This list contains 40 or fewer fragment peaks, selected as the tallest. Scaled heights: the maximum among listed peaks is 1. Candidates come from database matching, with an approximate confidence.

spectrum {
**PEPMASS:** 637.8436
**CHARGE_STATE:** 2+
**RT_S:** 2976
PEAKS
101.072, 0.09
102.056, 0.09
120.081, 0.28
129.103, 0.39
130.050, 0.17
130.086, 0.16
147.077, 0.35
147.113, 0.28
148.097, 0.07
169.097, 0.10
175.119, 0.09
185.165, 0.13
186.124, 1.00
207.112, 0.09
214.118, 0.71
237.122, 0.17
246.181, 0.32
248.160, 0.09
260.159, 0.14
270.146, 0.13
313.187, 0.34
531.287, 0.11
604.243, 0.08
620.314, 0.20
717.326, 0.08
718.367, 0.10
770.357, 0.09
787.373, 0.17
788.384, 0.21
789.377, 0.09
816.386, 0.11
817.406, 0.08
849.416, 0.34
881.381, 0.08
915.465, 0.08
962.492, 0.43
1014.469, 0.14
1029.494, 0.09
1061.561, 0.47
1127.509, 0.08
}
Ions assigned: 186.124 is a2; 214.118 is b2; 1061.561 is y9; 962.492 is y8; 129.103 is y1-H2O; 313.187 is b3; 849.416 is y7; 246.181 is y2; 147.113 is y1; 130.086 is y1-NH3; 531.287 is y9²⁺; 718.367 is y6; 1029.494 is b9
Peptide: NVVIMNKDDVK
Estimated confidence: secure
Error: +2.1 ppm
Backbone bonds with an ion: 6 of 10
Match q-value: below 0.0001
Residues whose order the peaks leave open: N1-V2, N6-D9

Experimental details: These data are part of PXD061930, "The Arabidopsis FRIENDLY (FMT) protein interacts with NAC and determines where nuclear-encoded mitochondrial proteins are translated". Sample origin: Arabidopsis thaliana. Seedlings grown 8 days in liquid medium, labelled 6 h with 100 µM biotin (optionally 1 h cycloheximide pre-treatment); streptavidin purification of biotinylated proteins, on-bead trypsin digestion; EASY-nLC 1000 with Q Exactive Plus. Recorded for this sample: material: seedlings; time: 8 days growth, 6 h biotin labelling; medium: liquid medium; extract: streptavidin-purified biotinylated proteins, on-bead trypsin digest. The proteins were cleaved with trypsin. These spectra were measured on Q Exactive Plus.